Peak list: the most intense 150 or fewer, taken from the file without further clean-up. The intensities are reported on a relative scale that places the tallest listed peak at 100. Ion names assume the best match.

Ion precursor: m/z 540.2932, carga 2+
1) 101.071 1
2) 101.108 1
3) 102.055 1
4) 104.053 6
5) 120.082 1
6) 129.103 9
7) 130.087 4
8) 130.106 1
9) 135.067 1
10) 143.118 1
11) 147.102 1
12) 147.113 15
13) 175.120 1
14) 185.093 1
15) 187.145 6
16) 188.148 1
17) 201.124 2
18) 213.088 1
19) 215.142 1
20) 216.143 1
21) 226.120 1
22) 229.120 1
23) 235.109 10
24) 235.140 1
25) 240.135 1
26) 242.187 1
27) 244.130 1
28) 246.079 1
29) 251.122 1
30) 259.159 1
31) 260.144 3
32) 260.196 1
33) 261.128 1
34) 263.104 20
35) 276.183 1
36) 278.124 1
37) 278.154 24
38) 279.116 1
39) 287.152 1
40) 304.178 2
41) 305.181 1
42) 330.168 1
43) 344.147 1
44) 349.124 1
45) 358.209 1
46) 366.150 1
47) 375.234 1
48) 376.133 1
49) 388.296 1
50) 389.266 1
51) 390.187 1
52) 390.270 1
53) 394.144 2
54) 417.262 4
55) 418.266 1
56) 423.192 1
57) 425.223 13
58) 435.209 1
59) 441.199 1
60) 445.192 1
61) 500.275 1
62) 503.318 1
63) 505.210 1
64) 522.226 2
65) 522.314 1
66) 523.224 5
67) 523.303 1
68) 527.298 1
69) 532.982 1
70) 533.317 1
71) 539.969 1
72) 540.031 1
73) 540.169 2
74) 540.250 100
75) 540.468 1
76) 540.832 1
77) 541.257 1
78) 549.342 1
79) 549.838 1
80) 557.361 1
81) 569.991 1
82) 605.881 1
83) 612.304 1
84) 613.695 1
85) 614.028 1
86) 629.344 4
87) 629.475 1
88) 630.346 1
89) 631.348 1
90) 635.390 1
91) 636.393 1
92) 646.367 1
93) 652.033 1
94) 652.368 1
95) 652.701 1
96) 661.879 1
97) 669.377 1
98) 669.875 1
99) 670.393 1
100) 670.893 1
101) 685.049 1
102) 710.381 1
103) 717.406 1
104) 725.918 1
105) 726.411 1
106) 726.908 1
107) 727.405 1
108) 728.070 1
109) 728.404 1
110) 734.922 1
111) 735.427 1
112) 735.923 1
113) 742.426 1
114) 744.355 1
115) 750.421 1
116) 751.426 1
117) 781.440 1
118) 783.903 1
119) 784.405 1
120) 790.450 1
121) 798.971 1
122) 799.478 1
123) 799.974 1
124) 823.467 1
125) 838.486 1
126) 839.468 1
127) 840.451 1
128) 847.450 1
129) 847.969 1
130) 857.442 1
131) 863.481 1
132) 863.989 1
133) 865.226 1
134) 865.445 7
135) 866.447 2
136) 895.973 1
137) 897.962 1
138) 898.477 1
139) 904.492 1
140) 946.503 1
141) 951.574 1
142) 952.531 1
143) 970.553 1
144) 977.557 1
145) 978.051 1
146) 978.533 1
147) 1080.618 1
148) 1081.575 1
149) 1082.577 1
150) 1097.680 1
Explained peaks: y1 +R = 175.120; y3 +TV = 375.234; y4 +F = 522.314; y5 +L = 635.390; y6 +D = 750.421; y7 +D = 865.445; y8 +L = 978.533; b2 +TL = 215.142; b3 +D = 330.168; b4 +D = 445.192; y3-17 = 358.209; a2 = 187.145; immonium F = 120.082; a2 iso1 = 188.148; b2 iso1 = 216.143; y5 iso1 = 636.393; y6 iso1 = 751.426; y7 iso1 = 866.447
Matches:
1. TLDDLFTVR 90%
PTMs: none | Molecular formula: C48H78N12O16 | Calculated monoisotopic mass: 1078.5659 Da | Precursor error: +5.5 ppm | Matched intensity: 8% | Backbone bonds with an ion: 7 of 8 | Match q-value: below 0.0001 | From protein: DNA-directed RNA polymerase subunit beta' (rpoC, Q727C6) | Location: 2-10 | Species: Nitratidesulfovibrio vulgaris | Observed mass: 1078.572 Da | Order not shown by the fragments: T7-V8

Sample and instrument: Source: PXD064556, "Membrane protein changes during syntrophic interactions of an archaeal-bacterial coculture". The study's record names Nitratidesulfovibrio vulgaris str. Hildenborough and Methanococcus maripaludis S2. Recorded for this sample: material: whole cells; medium: CCMA medium, anaerobic, 37 °C; time: stationary phase. The peptides come from proteins digested with trypsin. The peptide ions were fragmented by HCD; the mass spectrometer was Orbitrap Exploris 480.